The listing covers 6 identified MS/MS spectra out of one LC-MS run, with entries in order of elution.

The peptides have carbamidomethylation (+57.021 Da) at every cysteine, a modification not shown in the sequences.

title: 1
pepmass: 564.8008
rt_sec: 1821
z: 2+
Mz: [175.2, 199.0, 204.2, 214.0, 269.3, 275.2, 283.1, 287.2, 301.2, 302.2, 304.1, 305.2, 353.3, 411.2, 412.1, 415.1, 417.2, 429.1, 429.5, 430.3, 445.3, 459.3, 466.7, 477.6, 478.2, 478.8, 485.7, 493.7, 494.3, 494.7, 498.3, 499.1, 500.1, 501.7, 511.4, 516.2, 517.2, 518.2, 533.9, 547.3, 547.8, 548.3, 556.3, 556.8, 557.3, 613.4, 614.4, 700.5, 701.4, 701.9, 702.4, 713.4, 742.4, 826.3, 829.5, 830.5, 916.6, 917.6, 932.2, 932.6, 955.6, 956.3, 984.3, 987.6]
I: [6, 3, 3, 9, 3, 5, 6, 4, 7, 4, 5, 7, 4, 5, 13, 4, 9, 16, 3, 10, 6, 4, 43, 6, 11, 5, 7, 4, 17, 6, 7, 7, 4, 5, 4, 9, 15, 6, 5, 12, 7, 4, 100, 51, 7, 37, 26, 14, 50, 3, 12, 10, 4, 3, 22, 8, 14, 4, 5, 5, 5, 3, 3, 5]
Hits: {"AAASQSPVLER": "99%"}
Calculated monoisotopic mass: 1127.5935 Da | Cleavages seen: 8 of 10 | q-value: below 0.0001 | Species: Prymnesium parvum | Measured neutral mass: 1127.587 Da
Peak assignments: 175.2 = y(1), 214.0 = b(3), 283.1 = b(4)-H2O, 287.2 = y(2)-NH3, 301.2 = b(4), 304.1 = y(2), 411.2 = b(5)-H2O, 412.1 = b(5)-NH3, 417.2 = y(3), 429.1 = b(5), 494.3 = y(9)^2, 516.2 = y(4) or b(6), 556.8 = precursor-NH3^2, 613.4 = y(5), 700.5 = y(6)

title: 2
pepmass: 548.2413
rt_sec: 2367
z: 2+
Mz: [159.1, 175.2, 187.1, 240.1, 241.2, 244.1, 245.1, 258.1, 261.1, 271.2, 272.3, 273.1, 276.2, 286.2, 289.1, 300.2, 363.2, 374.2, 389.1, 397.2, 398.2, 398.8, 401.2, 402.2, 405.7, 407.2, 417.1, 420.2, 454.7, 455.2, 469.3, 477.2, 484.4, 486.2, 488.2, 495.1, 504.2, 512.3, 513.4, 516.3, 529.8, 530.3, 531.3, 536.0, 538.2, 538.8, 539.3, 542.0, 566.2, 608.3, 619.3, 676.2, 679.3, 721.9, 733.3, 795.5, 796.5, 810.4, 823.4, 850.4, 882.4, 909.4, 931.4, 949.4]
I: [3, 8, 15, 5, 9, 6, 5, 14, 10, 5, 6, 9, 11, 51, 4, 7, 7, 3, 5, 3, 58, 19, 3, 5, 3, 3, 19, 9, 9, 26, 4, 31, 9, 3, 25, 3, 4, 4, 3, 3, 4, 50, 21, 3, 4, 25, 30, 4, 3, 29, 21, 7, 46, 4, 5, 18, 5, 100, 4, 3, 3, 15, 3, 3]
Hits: {"DAVMAMGGSEK": "99%"}
Calculated monoisotopic mass: 1094.4736 Da | Cleavages seen: 9 of 10 | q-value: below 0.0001 | Species: Prymnesium parvum | Measured neutral mass: 1094.468 Da
Peak assignments: 159.1 = a(2), 187.1 = b(2), 258.1 = a(3) or y(2)-H2O, 276.2 = y(2), 286.2 = b(3), 363.2 = y(3), 402.2 = y(4)-H2O, 405.7 = y(8)^2, 417.1 = b(4), 420.2 = y(4), 455.2 = y(9)^2, 477.2 = y(5), 488.2 = b(5), 539.3 = precursor-H2O^2, 608.3 = y(6), 619.3 = b(6), 676.2 = b(7), 679.3 = y(7), 733.3 = b(8), 810.4 = y(8), 909.4 = y(9), 931.4 = b(10)-H2O, 949.4 = b(10)

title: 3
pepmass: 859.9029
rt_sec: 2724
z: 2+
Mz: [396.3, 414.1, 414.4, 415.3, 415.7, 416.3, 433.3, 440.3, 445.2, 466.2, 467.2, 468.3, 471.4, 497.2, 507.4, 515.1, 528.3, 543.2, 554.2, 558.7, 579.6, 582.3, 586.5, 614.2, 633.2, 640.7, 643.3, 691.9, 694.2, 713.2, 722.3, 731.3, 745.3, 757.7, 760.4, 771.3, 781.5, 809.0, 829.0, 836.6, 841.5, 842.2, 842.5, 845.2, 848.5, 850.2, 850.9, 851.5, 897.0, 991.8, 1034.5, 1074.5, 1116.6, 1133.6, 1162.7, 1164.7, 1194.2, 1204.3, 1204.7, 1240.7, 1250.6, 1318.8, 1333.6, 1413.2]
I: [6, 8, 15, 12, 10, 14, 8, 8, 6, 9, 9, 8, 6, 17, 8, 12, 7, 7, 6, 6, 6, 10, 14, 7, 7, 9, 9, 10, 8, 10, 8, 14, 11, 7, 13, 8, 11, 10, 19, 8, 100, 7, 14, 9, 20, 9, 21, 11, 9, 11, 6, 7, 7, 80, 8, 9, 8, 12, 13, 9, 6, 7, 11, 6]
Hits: {"AQDAEAPSTPLTSESSK": "90%"}
Calculated monoisotopic mass: 1717.8006 Da | Cleavages seen: 5 of 16 | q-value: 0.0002 | Species: Prymnesium parvum | Measured neutral mass: 1717.791 Da
Peak assignments: 433.3 = y(4)-NH3, 497.2 = b(5)-H2O, 515.1 = b(5), 760.4 = y(15)^2, 848.5 = y(8), 850.9 = precursor-H2O^2, 1116.6 = y(11)-NH3, 1133.6 = y(11), 1164.7 = b(12)-H2O, 1204.7 = y(12), 1333.6 = y(13)

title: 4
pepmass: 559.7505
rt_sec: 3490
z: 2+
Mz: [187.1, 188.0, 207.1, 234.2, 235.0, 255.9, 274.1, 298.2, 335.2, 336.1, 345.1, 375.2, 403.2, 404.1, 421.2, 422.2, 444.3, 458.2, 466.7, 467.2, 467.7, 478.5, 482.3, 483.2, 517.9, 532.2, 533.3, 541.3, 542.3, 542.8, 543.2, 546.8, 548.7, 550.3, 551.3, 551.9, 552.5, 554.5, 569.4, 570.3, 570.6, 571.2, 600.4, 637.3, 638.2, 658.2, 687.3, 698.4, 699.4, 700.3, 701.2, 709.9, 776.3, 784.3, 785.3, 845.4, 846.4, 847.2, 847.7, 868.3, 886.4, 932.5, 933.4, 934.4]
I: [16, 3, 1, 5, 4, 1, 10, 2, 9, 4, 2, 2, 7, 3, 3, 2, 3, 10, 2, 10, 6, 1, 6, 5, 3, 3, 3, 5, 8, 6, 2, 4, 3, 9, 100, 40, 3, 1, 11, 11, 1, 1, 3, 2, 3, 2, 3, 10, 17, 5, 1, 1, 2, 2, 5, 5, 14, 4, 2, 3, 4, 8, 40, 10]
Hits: {"GESFESFTSK": "99%"}
Calculated monoisotopic mass: 1117.4928 Da | Cleavages seen: 7 of 9 | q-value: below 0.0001 | Species: Prymnesium parvum | Measured neutral mass: 1117.486 Da
Peak assignments: 187.1 = b(2), 234.2 = y(2), 274.1 = b(3), 335.2 = y(3), 403.2 = b(4)-H2O, 421.2 = b(4), 467.2 = y(8)^2, 482.3 = y(4), 532.2 = b(5)-H2O, 550.3 = b(5), 569.4 = y(5), 637.3 = b(6), 698.4 = y(6), 784.3 = b(7), 845.4 = y(7), 932.5 = y(8)

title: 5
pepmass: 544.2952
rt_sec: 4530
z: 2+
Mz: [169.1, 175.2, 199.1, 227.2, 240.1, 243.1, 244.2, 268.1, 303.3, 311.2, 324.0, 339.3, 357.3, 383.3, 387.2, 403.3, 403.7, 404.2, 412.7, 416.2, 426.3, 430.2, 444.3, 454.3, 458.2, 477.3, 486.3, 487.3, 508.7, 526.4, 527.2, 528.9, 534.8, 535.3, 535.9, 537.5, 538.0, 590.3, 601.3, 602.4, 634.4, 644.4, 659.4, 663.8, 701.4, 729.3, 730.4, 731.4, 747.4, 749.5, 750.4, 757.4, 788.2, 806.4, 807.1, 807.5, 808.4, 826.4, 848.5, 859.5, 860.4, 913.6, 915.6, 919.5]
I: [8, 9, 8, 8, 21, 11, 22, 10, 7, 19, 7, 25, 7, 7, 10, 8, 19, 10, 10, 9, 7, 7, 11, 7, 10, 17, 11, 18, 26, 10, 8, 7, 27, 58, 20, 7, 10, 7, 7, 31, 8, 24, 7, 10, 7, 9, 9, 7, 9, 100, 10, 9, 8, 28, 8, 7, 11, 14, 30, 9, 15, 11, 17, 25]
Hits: {"APAVFDALQR": "99%"}
Calculated monoisotopic mass: 1086.5822 Da | Cleavages seen: 8 of 9 | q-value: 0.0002 | Species: Prymnesium parvum | Measured neutral mass: 1086.576 Da
Peak assignments: 169.1 = b(2), 175.2 = y(1), 240.1 = b(3), 303.3 = y(2), 311.2 = a(4), 339.3 = b(4), 416.2 = y(3), 486.3 = b(5), 487.3 = y(4), 535.3 = precursor-H2O^2, 601.3 = b(6), 602.4 = y(5), 749.5 = y(6), 750.4 = y(6) iso1, 757.4 = a(8), 848.5 = y(7), 913.6 = b(9), 919.5 = y(8)

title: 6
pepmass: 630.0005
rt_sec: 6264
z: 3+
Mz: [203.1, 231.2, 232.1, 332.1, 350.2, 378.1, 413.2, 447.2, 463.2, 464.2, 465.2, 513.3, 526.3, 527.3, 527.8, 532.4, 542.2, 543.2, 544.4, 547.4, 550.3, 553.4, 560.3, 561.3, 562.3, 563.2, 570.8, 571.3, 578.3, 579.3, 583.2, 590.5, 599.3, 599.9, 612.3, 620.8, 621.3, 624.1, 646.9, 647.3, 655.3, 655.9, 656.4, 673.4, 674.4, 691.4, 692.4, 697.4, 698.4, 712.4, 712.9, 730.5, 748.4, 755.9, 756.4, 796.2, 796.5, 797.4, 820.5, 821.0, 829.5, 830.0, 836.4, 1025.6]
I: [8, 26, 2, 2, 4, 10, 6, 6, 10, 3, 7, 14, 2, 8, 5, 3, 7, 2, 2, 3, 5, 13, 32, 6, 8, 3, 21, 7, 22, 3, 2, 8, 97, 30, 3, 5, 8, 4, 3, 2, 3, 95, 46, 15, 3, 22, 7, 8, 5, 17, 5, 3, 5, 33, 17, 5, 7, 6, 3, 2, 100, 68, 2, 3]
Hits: {"TEFSIIGSPLAHEAFLR": "90%"}
Calculated monoisotopic mass: 1886.9890 Da | Cleavages seen: 7 of 16 | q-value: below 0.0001 | Species: Prymnesium parvum | Measured neutral mass: 1886.980 Da
Peak assignments: 203.1 = a(2), 231.2 = b(2), 350.2 = a(3), 378.1 = b(3), 447.2 = b(4)-H2O, 465.2 = b(4), 527.3 = y(9)^2, 553.4 = y(15)^3, 560.3 = b(5)-H2O, 561.3 = b(5)-H2O iso1, 562.3 = y(10)-NH3^2 or y(10)-H2O^2, 570.8 = y(10)^2, 578.3 = b(5), 579.3 = b(5) iso1, 599.3 = y(11)^2, 655.9 = y(12)^2, 673.4 = b(6)-H2O, 674.4 = b(6)-H2O iso1, 691.4 = b(6), 692.4 = b(6) iso1, 712.4 = y(13)^2, 730.5 = b(7)-H2O, 748.4 = b(7), 755.9 = y(14)^2, 829.5 = y(15)^2

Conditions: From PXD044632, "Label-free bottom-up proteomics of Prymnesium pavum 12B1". Species: Prymnesium parvum. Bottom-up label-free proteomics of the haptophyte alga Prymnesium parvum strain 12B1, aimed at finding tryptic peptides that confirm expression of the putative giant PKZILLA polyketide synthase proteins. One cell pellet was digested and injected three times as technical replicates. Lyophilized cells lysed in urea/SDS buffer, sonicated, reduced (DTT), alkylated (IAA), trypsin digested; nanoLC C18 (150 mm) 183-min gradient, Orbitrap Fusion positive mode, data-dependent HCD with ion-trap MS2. Sample details: strain: 12B1; material: lyophilized cell pellet; extract: tryptic peptides (urea/SDS lysate). Digestion enzyme: trypsin. Note that the data were acquired on Orbitrap Fusion with CID fragmentation. Fragment tolerance: 0.5 m/z.